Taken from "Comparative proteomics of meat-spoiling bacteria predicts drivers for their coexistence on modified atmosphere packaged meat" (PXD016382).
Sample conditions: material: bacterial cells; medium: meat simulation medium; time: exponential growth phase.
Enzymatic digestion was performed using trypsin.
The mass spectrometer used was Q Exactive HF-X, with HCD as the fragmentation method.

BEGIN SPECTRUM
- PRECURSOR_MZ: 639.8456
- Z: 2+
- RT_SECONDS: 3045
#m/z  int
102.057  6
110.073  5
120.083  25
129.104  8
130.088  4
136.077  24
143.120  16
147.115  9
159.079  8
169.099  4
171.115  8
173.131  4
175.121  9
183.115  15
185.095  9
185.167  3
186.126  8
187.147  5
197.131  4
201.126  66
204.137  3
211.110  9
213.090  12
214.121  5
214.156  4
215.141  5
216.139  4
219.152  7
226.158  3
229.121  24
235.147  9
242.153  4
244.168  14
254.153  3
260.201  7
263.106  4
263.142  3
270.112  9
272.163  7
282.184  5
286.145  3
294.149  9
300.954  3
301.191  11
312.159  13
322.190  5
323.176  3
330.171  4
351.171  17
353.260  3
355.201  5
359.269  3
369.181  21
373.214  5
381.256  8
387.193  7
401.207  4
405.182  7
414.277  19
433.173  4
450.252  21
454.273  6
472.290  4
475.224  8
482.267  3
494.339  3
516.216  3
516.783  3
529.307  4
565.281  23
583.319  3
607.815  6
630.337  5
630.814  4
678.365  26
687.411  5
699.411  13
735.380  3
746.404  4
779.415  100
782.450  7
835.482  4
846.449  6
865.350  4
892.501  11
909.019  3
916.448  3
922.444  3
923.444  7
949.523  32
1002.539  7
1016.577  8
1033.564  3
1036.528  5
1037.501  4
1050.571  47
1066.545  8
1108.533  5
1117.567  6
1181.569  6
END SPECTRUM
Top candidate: EVTGITLDQFR
Assignment confidence: 99%
Calculated mass: 1277.6616 Da | Precursor error: +11.8 ppm | Matched intensity: 54% | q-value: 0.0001 | Organism: Leuconostoc gelidum | Precursor neutral mass: 1277.677 Da | Order taken from the database: E1-V2
Marked peaks: {"102.057": "a1", "120.083": "Imm-F", "143.120": "GI-CO internal", "159.079": "TG internal", "171.115": "GI internal", "175.121": "y1", "187.147": "IT-CO internal", "197.131": "IT-H2O internal", "201.126": "a2", "211.110": "b2-H2O", "215.141": "IT internal", "229.121": "b2", "254.153": "TGI-H2O internal", "272.163": "TGI internal", "312.159": "b3-H2O", "322.190": "y2", "330.171": "b3", "369.181": "b4-H2O", "373.214": "TGIT internal", "387.193": "b4", "450.252": "y3", "482.267": "b5-H2O", "516.783": "y9-H2O(2+)", "565.281": "y4", "583.319": "b6-H2O", "678.365": "y5", "779.415": "y6", "892.501": "y7", "949.523": "y8", "1050.571": "y9"}